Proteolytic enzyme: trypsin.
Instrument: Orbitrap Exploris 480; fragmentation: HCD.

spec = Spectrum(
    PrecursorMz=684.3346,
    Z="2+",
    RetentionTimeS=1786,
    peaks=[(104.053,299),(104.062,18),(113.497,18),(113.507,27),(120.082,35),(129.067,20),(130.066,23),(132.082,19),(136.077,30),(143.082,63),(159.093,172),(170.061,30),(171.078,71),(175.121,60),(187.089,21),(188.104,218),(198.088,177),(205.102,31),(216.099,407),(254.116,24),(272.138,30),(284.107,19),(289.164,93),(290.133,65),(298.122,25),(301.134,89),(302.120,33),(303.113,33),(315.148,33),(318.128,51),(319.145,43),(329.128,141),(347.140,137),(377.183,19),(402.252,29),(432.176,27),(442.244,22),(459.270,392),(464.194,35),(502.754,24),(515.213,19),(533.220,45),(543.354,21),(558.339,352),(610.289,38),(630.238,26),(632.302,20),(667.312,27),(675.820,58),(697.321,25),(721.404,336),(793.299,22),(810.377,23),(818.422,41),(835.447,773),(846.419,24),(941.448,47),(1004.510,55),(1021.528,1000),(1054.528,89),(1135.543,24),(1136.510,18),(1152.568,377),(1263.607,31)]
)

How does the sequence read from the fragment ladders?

The precursor m/z of 684.3346 at charge 2+ translates to a neutral mass of 1366.655 Da.

y series, C-terminal end first, starting from the mass of water plus a proton (19.018):
y1 175.121: +156.103 = R
y2 289.164: +114.043 = N
y3 402.252: +113.088 = L/I
y4 459.270: +57.018 = G
y5 558.339: +99.069 = V
y6 721.404: +163.065 = Y
y7 835.447: +114.043 = N
y8 1021.528: +186.081 = W
y9 1152.568: +131.040 = M
MH+ minus the last y ion: 215.09 = a gap that fits N + T, or Q + S (order open)

b-ion series, N-terminus onward, starting at 1.007 (a proton):
b2 216.099: +215.092 = a gap that fits N + T, or Q + S (order open)
b3 347.140: +131.041 = M
b4 533.220: +186.080 = W

Combined: <gap 215.092>MWNYVGLNR. These steps give only the mass of each gap. Any L could be I.

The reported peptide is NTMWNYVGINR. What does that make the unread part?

215.092: NT, 215.091 by calculation
The whole peptide comes to 1366.645 Da, against 1366.655 measured.

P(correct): 99%
Explained peaks: immonium M at 104.05, immonium Y at 136.08, immonium W at 159.09, y1 at 175.12, a2 at 188.10, b2-H2O at 198.09, b2 at 216.10, y2-NH3 at 272.14, y2 at 289.16, int MW-CO at 290.13, int MW at 318.13, a3 at 319.15, b3-H2O at 329.13, b3 at 347.14, int NYV at 377.18, y3 at 402.25, int MWN at 432.18, y4-NH3 at 442.24, y4 at 459.27, int WNY at 464.19, y8-NH3²⁺ at 502.75, b4-H2O at 515.21, b4 at 533.22, y5 at 558.34, b5-NH3 at 630.24, prec-NH3²⁺ at 675.82, y6 at 721.40, b6-NH3 at 793.30, y7-NH3 at 818.42, y7 at 835.45, y8-NH3 at 1004.51, y8 at 1021.53, y9-NH3 at 1135.54, y9 at 1152.57